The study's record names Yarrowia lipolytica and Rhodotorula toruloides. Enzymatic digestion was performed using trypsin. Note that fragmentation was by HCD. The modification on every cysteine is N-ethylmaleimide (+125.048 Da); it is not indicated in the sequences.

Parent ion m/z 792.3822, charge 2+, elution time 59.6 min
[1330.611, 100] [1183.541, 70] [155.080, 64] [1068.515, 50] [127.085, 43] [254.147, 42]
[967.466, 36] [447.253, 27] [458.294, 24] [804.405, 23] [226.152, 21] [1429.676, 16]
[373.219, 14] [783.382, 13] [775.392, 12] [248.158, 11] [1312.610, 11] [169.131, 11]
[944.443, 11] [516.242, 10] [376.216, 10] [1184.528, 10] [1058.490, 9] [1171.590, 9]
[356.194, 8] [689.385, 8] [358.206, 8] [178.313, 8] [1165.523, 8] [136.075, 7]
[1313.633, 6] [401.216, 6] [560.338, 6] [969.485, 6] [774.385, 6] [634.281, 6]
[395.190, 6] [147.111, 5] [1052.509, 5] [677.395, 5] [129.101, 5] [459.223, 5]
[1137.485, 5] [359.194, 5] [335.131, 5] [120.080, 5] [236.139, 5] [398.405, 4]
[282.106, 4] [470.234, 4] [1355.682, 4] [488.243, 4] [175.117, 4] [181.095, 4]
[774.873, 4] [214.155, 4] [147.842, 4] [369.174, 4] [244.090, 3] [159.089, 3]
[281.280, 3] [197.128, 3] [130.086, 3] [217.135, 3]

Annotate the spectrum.
y1 at 147.111, y2 at 248.158, y3 at 376.216, y4 at 447.253, y5 at 560.338, y6 at 689.385, y7 at 804.405, y8 at 967.466, y9 at 1068.515, y10 at 1183.541, y11 at 1330.611, y12 at 1429.676, b2 at 155.080, b3 at 254.147, b4 at 401.216, b5 at 516.242, y1-H2O at 129.101, y1-NH3 at 130.086, y3-H2O at 358.206, y3-NH3 at 359.194, y10-H2O at 1165.523, b3-H2O at 236.139, a2 at 127.085, a3 at 226.152, a4 at 373.219, a5 at 488.243, internal PV-CO at 169.131, internal PV at 197.128, internal PVFD at 459.223, imm F at 120.080, imm Y at 136.075

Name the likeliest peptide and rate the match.
- GPVFDTYDEIAQTK (prob. 99%)